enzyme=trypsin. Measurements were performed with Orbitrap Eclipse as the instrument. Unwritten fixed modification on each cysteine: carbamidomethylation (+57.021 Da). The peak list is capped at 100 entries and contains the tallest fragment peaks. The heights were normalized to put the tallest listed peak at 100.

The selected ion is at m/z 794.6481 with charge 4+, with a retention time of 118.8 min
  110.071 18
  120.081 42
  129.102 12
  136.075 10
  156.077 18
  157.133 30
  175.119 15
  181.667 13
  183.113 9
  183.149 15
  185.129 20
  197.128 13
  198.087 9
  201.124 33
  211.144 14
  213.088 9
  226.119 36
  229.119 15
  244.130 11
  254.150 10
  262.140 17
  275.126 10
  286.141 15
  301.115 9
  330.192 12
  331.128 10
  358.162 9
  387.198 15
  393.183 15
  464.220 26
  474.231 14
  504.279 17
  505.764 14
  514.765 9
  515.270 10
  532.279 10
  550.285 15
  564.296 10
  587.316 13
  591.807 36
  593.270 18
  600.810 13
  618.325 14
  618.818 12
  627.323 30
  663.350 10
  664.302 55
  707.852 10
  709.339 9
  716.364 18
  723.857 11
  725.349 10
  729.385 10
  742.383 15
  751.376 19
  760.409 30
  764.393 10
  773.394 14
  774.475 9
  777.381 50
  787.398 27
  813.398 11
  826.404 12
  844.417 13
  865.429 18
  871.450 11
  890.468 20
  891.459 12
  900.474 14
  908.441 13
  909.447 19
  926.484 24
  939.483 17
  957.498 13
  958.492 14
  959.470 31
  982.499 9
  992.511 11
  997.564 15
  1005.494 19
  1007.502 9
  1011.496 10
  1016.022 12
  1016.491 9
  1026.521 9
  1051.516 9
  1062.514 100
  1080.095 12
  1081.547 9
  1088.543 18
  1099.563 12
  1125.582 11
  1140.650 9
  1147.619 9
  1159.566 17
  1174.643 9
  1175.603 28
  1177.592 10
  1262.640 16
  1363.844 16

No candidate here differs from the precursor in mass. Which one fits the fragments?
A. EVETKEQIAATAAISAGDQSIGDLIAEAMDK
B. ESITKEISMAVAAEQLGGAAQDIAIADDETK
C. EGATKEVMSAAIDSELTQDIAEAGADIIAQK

A - EVETKEQIAATAAISAGDQSIGDLIAEAMDK.

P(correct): 0.99
Peak identities:
129.102  y1-H2O
201.124  a2
229.119  b2
244.130  y2-H2O
262.140  y2
286.141  IGD internal
301.115  GDQ internal
331.128  DQS internal
358.162  b3
393.183  y3
464.220  y4
505.764  b9-H2O^2+
514.765  b9^2+
515.270  b9^2+ 13C
550.285  b10^2+
591.807  b11-H2O^2+
593.270  y5
600.810  b11^2+
627.323  b12-H2O^2+
664.302  y6
777.381  y7
826.404  b7-H2O
844.417  b7
890.468  y8
908.441  y18-H2O^2+
939.483  b8-H2O
957.498  b8
1005.494  y9
1011.496  b9-NH3
1062.514  y10
1081.547  b10-H2O
1099.563  b10
1175.603  y11
1262.640  y12